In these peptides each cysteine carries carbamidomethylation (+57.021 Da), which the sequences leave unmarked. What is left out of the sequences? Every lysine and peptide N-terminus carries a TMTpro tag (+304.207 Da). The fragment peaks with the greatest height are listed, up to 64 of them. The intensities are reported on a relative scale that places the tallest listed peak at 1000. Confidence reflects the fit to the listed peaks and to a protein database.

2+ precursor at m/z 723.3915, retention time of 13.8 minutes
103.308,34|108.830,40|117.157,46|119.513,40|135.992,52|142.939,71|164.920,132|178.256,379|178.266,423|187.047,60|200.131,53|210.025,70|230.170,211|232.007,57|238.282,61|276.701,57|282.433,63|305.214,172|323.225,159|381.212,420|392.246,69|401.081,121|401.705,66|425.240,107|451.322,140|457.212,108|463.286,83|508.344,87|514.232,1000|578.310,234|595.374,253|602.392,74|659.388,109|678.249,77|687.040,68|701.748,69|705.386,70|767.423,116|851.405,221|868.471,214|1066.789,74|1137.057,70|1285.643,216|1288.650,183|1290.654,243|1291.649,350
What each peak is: 451.322 = y1 +K | 508.344 = y2 +G | 595.374 = y3 +S | 767.423 = y5 +GD | 868.471 = y6 +T | 392.246 = b1 +S | 463.286 = b2 +A | 578.310 = b3 +D | 851.405 = b6 +TGD | 305.214 = intact tag
Top hit: SADTGDSGK [99%]
PTMs: only the fixed ones
Chemical formula: C47[13C]14H102N12[15N]4O23
Monoisotopic mass: 1444.7655 Da
Precursor error: +2.0 ppm
Matched intensity: 23%
Backbone bonds with an ion: 7 of 8
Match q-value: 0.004
Protein: Myosin-6 (Myh6, Q02566)
Residues: 627-635
Taxon: Mus musculus
Observed mass: 1444.768 Da
Termini: one end was not made by the enzyme

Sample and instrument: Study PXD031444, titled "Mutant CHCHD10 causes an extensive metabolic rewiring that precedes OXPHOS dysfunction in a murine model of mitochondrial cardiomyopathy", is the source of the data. Organism(s): Mus musculus. Recorded for this sample: material: heart. Digested with trypsin. Spectra from Orbitrap Fusion Lumos, fragmentation method HCD.